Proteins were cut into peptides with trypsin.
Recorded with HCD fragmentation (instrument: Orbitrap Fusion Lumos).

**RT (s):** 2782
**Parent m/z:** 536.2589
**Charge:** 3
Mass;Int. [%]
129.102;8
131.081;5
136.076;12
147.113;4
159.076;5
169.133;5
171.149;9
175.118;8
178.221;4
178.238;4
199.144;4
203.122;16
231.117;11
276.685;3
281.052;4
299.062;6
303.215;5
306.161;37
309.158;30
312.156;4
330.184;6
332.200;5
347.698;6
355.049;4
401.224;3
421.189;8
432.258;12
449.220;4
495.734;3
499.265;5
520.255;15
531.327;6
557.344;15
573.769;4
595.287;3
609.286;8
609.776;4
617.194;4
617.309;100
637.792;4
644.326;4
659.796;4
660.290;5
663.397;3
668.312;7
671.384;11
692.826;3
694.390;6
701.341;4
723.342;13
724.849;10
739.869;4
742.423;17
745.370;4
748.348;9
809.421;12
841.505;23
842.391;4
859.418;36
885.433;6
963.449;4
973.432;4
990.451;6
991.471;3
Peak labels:
m/z 131.081: a2
m/z 159.076: b2
m/z 175.118: y1
m/z 306.161: y2
m/z 309.158: y5(2+)
m/z 312.156: int(PVD)
m/z 421.189: y3
m/z 495.734: b9(2+)
m/z 520.255: y4
m/z 617.309: y5
m/z 644.326: b6
m/z 659.796: y11-NH3(2+)
m/z 668.312: y11(2+)
m/z 724.849: y12(2+)
m/z 745.370: b7
m/z 748.348: y6
m/z 842.391: b8-NH3
m/z 859.418: b8
m/z 963.449: y8
m/z 973.432: b9-NH3
m/z 990.451: b9
Rank 1: GTLDKETNMPVDMR
ID confidence: confident, 99%
PTMs: none
Formula: C65H111N19O24S2
Theoretical neutral mass: 1605.7491 Da
Precursor mass error: +3.6 ppm
Intensity explained: 51%
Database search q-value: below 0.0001
Measured neutral mass: 1605.755 Da
Order not shown by the fragments: G1-T2, D4-E6